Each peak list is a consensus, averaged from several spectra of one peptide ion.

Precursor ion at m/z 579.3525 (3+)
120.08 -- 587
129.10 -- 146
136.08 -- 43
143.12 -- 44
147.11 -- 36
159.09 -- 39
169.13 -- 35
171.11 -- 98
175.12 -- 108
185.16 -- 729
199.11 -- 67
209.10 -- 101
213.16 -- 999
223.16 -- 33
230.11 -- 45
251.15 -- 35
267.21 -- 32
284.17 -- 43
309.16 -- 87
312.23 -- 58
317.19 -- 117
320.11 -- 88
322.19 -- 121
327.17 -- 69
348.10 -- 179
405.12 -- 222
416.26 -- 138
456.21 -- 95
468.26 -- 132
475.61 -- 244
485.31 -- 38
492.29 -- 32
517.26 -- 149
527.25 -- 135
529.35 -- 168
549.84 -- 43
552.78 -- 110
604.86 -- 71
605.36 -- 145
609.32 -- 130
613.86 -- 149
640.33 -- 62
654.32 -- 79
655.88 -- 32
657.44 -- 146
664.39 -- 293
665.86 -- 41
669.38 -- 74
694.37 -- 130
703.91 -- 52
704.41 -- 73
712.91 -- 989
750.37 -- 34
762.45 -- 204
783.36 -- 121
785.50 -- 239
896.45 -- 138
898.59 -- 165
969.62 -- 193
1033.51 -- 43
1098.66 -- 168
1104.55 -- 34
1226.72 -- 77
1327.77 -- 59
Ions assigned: 175.12 is y1 | 317.19 is y3 | 416.26 is y4 | 529.35 is y5 | 657.44 is y6 | 785.50 is y7 | 898.59 is y8 | 969.62 is y9 | 485.31 is y9++ | 1098.66 is y10 | 549.84 is y10++ | 1226.72 is y11 | 613.86 is y11++ | 1327.77 is y12 | 664.39 is y12++ | 712.91 is y13++ | 475.61 is y13+++ | 762.45 is y14++ | 213.16 is b2 | 312.23 is b3 | 604.86 is y11-H2O++ | 605.36 is y11-NH3++ | 655.88 is y12-NH3++ | 703.91 is y13-H2O++ | 704.41 is y13-NH3++ | 185.16 is a2 | 143.12 is internal-VA-CO | 171.11 is internal-VA | 199.11 is internal-PT | 230.11 is internal-TQ | 309.16 is internal-PTQ-H2O | 327.17 is internal-PTQ | 456.21 is internal-PTQE | 527.25 is internal-PTQEA | 640.33 is internal-PTQEAI
ID: VLVPTQEAIQKLVAAR
Conf.: 99%
Elemental formula: C78H138N22O22 | Calculated monoisotopic mass: 1735.0356 Da | Explained intensity: 68% | Protein: Isocitrate lyase (aceA, P0A9G6) | Position in protein: 202-217 | Protein's organism: Escherichia coli | Order taken from the database: V1-L2

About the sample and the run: In terms of species, the sample is from Escherichia coli. Fragmentation = HCD.